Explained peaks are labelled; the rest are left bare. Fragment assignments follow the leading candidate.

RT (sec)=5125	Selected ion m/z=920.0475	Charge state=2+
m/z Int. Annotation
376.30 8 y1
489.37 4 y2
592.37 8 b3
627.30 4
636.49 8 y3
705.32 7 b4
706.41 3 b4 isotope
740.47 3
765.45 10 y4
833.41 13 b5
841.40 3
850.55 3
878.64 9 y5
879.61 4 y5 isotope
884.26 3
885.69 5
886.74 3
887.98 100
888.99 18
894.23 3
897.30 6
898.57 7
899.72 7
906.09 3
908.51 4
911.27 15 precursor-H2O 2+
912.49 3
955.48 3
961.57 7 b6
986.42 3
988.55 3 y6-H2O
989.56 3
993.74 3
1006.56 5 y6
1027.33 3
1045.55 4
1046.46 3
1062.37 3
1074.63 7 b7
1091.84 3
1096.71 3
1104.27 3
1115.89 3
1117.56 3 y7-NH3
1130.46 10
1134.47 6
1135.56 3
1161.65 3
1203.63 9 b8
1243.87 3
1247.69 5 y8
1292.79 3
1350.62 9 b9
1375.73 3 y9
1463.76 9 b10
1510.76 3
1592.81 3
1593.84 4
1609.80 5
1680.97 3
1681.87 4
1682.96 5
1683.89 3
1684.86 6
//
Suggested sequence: (+229.16)-SFQLQQIEFLK(+229.16), probability 99%
Share of listed intensity explained: 35%; Bonds covered: 9 of 10; Measured neutral mass: 1838.080 Da; Order taken from the database: S1-F2

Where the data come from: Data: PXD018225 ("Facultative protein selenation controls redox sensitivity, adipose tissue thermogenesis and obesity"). The sample is from Mus musculus. Tissue homogenized with TCEP and iodoacetamide or NEM alkylation, LysC/trypsin digestion, C18 SPE; nanoLC C18 180 min gradient, data-dependent MS/MS on Orbitrap (Fusion/Velos), some experiments with TMT SPS-MS3 quantitation. The protein sample was treated with trypsin for digestion. Recorded with CID fragmentation (instrument: LTQ Orbitrap Velos). MS2 resolution: low (0.5 m/z tolerance).